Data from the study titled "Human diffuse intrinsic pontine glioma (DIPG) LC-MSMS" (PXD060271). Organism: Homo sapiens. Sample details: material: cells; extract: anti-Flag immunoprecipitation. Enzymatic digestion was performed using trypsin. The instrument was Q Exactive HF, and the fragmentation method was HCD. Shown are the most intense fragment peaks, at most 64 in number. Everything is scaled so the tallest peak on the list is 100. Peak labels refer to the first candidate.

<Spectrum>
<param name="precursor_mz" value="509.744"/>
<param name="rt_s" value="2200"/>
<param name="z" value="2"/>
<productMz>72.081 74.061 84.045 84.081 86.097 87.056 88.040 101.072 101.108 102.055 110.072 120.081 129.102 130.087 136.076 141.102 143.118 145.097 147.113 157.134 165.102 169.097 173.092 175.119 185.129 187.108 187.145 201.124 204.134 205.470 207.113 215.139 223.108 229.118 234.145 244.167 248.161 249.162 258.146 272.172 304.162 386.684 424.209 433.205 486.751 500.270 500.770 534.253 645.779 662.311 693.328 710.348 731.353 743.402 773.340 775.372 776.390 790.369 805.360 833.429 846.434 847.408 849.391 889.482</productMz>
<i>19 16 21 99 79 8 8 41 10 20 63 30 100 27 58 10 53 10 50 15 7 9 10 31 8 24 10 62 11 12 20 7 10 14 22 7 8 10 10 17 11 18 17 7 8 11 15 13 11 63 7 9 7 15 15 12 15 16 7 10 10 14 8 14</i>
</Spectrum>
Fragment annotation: y1 175.12, y2 304.16, y3 433.21, y4 534.25, y6 662.31, y7 790.37, b2 229.12, y7-NH3 773.34, y7-H2O 2+ 386.68, a1 88.04, a2 201.12, immonium T 74.06, immonium E-H2O 84.05, immonium L/I 86.10, immonium Q 101.07, immonium E 102.06
First choice: DLQGATEER (prob. 0.99)
Modifications: none | Share of listed intensity explained: 31% | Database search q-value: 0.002 | Protein's organism: Homo sapiens | Precursor neutral mass: 1017.473 Da